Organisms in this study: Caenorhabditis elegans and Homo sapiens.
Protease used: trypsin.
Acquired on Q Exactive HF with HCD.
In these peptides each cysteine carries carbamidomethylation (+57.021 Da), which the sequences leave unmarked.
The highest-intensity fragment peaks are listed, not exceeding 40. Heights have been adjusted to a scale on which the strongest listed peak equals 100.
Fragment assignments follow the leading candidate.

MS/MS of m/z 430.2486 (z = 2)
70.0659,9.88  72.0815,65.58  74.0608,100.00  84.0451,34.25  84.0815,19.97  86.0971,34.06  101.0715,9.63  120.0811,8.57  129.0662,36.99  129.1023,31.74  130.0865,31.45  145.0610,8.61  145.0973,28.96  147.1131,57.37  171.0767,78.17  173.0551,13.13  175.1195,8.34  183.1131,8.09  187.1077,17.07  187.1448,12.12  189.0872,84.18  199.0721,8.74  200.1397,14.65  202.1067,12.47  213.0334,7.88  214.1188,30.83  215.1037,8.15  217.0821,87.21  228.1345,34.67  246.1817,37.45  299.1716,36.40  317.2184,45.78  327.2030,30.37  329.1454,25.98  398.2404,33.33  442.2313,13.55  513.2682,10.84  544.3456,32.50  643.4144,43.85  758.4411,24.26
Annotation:
y1	147.11
y2	246.18
y3	317.22
y5	544.35
y6	643.41
y7	758.44
b2	217.08
y1-H2O	129.10
y1-NH3	130.09
b2-H2O	199.07
a1	74.06
a2	189.09
DV-CO internal	187.11
NI-CO internal	200.14
VN internal	214.12
DV internal	215.10
NI internal	228.13
NIA internal	299.17
VNI internal	327.20
DVN internal	329.15
VNIA internal	398.24
DVNI internal	442.23
V immonium	72.08
K-NH3 immonium	84.08
L/I immonium	86.10
Candidate: TDVNIAVK (99%)
PTMs: none | Precursor mass error: +1.8 ppm | Share of listed intensity explained: 77% | Bond coverage: 6 of 7 | Protein's organism: Caenorhabditis elegans